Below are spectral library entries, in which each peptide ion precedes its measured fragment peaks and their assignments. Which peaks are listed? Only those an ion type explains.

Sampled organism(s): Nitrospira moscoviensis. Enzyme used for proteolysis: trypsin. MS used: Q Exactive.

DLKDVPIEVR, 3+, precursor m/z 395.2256
```
84.045   173 E-H2O immonium
84.081   370 K-NH3 immonium
86.097   999 L/I immonium
102.055   246 E immonium
158.092   141 y1-NH3+
170.104   92 b3-H2O++
175.118   516 y1+
201.122   238 a2+
229.118   83 b2+
274.186   437 y2+
385.214   92 y3-H2O+
403.229   440 y3+
516.309   164 y4+
553.295   77 b5-H2O+
571.304   285 b5+
613.357   80 y5+
```
Confidence in the match: 0.99